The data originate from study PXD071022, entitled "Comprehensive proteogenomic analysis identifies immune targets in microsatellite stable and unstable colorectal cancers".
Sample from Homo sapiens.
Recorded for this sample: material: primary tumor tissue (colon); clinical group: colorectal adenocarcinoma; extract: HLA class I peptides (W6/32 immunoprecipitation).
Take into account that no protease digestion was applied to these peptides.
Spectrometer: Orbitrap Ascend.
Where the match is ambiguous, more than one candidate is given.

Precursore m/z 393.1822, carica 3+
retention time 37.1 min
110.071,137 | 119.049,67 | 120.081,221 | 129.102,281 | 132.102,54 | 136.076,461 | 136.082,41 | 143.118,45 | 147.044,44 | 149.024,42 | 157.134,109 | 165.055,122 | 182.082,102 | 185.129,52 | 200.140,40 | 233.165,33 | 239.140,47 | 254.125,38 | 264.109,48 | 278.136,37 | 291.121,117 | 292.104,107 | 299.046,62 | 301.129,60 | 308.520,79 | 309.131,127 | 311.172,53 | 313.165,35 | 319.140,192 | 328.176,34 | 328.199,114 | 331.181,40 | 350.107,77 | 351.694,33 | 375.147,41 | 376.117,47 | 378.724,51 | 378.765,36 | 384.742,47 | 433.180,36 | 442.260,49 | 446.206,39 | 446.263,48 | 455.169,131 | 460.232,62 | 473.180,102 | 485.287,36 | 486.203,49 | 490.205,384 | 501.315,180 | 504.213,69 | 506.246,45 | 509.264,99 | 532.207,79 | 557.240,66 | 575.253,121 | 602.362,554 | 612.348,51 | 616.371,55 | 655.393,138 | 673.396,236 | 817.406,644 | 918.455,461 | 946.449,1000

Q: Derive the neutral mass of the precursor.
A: Computed: 1176.525 Da. Method: (m/z − 1.00728) × 3.

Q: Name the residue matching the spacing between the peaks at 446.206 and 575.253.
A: Gap: 129.047 | Match: glutamate (E) | Residue mass: 129.043

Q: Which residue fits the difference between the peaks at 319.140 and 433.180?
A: The peaks are 114.040 apart, matching asparagine (N) with residue mass 114.043.

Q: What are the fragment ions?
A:
110.071,imm(H)
136.076,imm(Y)
182.082,y1
200.140,b2
301.129,y2-H2O
309.131,internal GNH
313.165,b3-H2O
319.140,y2
331.181,b3
376.117,internal MDE
433.180,y3
446.206,b4
473.180,y4-NH3
490.205,y4
504.213,internal KMDE
557.240,b5-H2O
575.253,b5

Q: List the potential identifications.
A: AKMDEIGNHY
ID confidence: 0.99
Alternative assignments: none

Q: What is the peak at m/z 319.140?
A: Identity of m/z 319.140: y2 - the last 2 residues (HY), charge 1+.

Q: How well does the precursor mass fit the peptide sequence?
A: Calculated m/z: 393.1817; error: +1.2 ppm.